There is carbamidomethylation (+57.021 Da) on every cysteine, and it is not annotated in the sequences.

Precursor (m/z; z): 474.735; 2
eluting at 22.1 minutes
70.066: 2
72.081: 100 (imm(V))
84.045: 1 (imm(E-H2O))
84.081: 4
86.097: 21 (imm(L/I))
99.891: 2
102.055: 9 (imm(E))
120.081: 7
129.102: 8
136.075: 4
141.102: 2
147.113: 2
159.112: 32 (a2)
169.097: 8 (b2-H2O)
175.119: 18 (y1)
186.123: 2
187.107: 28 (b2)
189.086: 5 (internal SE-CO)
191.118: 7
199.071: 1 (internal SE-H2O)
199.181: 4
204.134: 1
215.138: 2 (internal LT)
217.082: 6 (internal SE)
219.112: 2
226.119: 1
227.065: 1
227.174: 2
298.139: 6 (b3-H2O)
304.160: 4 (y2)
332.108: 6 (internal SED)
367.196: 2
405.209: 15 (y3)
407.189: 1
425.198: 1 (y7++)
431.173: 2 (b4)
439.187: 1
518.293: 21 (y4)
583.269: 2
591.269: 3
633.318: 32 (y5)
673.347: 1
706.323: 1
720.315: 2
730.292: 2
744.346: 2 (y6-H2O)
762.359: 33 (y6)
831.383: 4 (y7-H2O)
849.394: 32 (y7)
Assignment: VSEDLTER (confidence 99%)
Modified residues: none
Formula: C38H65N11O17
Matched intensity: 85%
Bond coverage: 7 of 7
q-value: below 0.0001
From protein: Prohibitin (100114121, A0A7M7QX96)
Location: 150-157
Organism: Nasonia vitripennis
Measured neutral mass: 947.455 Da
Order taken from the database: none

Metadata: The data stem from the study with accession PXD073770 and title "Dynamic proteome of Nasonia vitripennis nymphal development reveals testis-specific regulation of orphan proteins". Derived from Nasonia vitripennis. Proteomic profiling of heads, legs and testes of Nasonia vitripennis males across four successive pupal stages (white, red-eyed white, bicolor, black nymph), with a focus on testis differentiation. Each tissue and stage was sampled as three independent pools of 64 wasps. Peptides were produced with trypsin as the protease. Instrument of acquisition: Q Exactive HF.